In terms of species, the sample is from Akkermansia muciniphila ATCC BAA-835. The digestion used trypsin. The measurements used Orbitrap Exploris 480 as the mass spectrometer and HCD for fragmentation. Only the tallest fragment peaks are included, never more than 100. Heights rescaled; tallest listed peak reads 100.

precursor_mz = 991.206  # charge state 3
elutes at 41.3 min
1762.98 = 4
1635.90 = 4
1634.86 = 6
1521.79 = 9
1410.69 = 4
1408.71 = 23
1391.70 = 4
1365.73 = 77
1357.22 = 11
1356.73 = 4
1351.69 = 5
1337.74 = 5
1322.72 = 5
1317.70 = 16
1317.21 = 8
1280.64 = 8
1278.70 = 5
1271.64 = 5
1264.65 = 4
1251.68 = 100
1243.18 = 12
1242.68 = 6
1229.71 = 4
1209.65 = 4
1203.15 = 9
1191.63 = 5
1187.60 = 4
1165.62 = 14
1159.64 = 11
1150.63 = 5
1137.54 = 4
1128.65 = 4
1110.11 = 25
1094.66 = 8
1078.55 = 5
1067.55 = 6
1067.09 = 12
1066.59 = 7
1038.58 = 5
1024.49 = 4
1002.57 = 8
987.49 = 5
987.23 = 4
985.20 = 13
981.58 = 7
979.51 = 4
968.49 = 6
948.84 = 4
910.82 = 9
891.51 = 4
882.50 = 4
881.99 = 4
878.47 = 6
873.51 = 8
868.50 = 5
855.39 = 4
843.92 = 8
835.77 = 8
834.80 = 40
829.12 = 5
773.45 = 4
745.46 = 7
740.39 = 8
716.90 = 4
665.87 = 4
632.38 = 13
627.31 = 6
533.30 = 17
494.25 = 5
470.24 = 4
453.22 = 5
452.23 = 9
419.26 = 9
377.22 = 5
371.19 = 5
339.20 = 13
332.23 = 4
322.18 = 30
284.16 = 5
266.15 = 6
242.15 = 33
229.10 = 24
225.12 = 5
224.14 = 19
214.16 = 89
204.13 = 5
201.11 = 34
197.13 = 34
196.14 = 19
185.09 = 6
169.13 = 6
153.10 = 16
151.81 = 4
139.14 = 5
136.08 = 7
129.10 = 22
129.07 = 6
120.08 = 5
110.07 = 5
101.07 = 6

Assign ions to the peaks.
  204.13 y2
  332.23 y3
  419.26 y4
  533.30 y5
  632.38 y6
  745.46 y7
  873.51 y8
  1002.57 y9
  1165.62 y10
  1280.64 y11
  1351.69 y12
  1408.71 y13
  1521.79 y14
  1634.86 y15
  1762.98 y16
  881.99 y16 2+
  1066.59 y20 2+
  1110.11 y21 2+
  1159.64 y22 2+
  1203.15 y23 2+
  1251.68 y24 2+
  1317.21 y25 2+
  878.47 y25 3+
  1365.73 y26 2+
  910.82 y26 3+
  242.15 b2
  339.20 b3
  470.24 b4
  968.49 b10
  1209.65 b12
  1337.74 b13
  129.10 y1-H2O
  1391.70 y13-NH3
  1150.63 y22-H2O 2+
  1242.68 y24-H2O 2+
  1243.18 y24-NH3 2+
  1356.73 y26-H2O 2+
  1357.22 y26-NH3 2+
  224.14 b2-H2O
  225.12 b2-NH3
  322.18 b3-NH3
  452.23 b4-H2O
  453.22 b4-NH3
  1078.55 b11-H2O
  1191.63 b12-H2O
  716.90 b14-H2O 2+
  773.45 b15-H2O 2+
  101.07 a1
  214.16 a2
  985.20 prec-H2O 3+
  129.07 int. GA
  185.09 int. PS
  201.11 int. PM-CO
  229.10 int. PM
  266.15 int. PSV-H2O
  284.16 int. PSV
  371.19 int. EQL
  136.08 Y immonium
  1067.09 y20 2+ M+1
  1317.70 y25 2+ M+1

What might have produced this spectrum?
QLPMPSVSGAQIKLLGADYEQLVNSKGK
Assignment confidence: 99%
Next best: -